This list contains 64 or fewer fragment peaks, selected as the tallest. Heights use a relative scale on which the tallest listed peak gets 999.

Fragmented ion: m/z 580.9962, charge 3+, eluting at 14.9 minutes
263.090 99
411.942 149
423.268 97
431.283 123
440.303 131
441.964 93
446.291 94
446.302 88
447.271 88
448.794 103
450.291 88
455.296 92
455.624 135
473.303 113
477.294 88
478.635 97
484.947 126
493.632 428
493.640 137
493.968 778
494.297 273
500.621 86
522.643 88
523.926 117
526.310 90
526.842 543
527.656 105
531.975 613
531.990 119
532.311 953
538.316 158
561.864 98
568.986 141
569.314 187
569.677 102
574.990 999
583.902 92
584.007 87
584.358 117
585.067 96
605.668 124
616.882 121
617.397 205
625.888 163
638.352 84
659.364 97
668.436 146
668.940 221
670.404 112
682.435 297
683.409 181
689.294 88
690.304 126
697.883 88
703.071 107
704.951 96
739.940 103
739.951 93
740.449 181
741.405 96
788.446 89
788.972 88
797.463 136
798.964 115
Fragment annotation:
ion	m/z
y2	263.090
b9 2+	526.842
parent-H2O 3+	574.990
b11-H2O 2+	616.882
b11 2+	625.888
b12 2+	682.435
y6	689.294
b13 2+	739.940
y13-H2O 2+	741.405
b14-H2O 2+	788.446
b14 2+	797.463
Putative peptide: QIRRGVTIKPTIDDE (very likely)
Modified residues: none; Chemical formula: C74H129N23O25; Intensity explained: 24%; Cleavages seen: 5 of 14; Protein match: Eukaryotic translation initiation factor 2 subunit 3, Y-linked (Eif2s3y, Q9Z0N2); Protein's organism: Mus musculus; Order not shown by the fragments: Q1-K9, P10-T11

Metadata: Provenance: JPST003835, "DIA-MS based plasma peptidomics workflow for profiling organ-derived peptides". Taxonomy: Mus musculus. Sample conditions: material: liver; extract: endogenous peptide extract. No protease step here; the peptides were measured undigested. Which instrument? timsTOF HT.